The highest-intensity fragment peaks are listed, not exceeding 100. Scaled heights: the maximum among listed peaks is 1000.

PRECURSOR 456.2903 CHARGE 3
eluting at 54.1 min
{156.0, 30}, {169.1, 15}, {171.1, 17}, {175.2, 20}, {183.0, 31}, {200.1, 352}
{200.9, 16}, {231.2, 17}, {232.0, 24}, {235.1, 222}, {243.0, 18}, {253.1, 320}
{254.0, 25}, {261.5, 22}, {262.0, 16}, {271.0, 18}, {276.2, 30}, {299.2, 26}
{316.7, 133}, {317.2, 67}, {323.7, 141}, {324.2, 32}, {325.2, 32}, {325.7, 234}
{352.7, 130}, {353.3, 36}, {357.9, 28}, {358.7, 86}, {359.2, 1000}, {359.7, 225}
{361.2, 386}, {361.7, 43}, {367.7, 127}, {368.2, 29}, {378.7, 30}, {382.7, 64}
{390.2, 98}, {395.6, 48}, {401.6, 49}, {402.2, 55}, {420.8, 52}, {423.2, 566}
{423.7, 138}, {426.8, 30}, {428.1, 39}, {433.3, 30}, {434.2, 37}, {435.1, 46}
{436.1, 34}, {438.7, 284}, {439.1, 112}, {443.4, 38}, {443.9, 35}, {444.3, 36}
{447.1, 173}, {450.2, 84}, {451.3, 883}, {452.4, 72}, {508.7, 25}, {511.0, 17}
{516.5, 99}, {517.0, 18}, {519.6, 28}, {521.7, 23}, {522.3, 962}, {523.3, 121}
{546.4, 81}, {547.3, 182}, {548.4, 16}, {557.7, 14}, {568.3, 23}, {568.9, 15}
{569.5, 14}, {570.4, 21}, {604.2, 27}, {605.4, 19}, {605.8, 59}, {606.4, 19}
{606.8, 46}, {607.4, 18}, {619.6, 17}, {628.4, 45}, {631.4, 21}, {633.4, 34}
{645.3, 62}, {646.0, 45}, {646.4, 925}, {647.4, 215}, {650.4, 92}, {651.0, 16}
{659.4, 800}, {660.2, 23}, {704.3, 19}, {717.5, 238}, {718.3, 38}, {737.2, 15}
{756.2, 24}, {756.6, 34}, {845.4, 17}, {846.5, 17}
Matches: {"(tmtpro)-EIVAQAK(tmtpro)": 0.99}
Chemical formula: C49[13C]14H109N11[15N]4O17
Intensity explained: 53%
Backbone bonds with an ion: 5 of 6
Protein: Succinate--CoA ligase [ADP-forming] subunit beta (sucC, A0A291QEH8)
Location: 155-161
Taxon: Streptomyces formicae
Ions assigned:
- 323.7: b(3)++
- 325.7: y(3)++
- 359.2: b(4)++
- 361.2: y(4)++
- 423.2: b(5)++
- 433.3: y(1)-H2O
- 451.3: y(1)
- 452.4: y(1) iso1
- 522.3: y(2)
- 523.3: y(2) iso1
- 547.3: b(2)
- 548.4: b(2) iso1
- 633.4: y(3)-NH3
- 646.4: b(3)
- 647.4: b(3) iso1
- 650.4: y(3)
- 717.5: b(4)
- 718.3: b(4) iso1

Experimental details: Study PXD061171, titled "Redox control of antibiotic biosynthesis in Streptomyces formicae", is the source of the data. The specimen is from Streptomyces formicae. Experimental condition: material: whole-cell biomass; medium: SFM agar; time: 5 days growth. Cleaved with trypsin. Spectra were acquired by CID fragmentation; the instrument was Orbitrap Eclipse. The fragment scans are low resolution (about ±0.5 m/z).